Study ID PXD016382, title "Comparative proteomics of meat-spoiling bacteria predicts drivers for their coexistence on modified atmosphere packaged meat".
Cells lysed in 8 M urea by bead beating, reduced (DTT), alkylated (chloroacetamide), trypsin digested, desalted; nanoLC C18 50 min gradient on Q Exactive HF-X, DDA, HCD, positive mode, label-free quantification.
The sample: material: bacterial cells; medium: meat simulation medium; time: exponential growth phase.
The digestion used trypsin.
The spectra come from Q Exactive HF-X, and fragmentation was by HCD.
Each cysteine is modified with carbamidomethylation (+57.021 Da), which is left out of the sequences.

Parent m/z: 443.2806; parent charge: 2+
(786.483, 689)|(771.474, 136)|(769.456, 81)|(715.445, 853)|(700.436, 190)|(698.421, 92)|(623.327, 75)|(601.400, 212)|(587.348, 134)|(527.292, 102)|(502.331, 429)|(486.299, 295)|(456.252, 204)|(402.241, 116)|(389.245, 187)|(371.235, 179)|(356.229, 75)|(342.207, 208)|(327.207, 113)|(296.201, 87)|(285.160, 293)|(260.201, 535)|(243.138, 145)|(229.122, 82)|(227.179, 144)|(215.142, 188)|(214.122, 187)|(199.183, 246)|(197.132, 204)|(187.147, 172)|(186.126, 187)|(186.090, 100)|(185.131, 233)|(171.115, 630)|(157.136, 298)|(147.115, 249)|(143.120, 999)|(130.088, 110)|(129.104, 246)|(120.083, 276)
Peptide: VANVLELK
Match confidence: 0.99
Formula: C40H72N10O12
Calculated monoisotopic mass: 884.5331 Da
Mass error: +15.3 ppm
Order not fixed by the main ion series: none
Fragment assignments: 129.104: y1-H2O+, 130.088: y1-NH3+, 143.120: a2+, 147.115: y1+, 171.115: b2+, 186.090: internal-AN, 186.126: internal-NV-CO, 214.122: internal-NV, 215.142: internal-LE-CO, 243.138: internal-LE, 260.201: y2+, 285.160: b3+, 327.207: internal-NVL, 342.207: internal-VLE, 371.235: y3-H2O+, 389.245: y3+, 456.252: internal-NVLE, 502.331: y4+, 601.400: y5+, 698.421: y6-NH3+, 715.445: y6+, 769.456: y7-NH3+, 786.483: y7+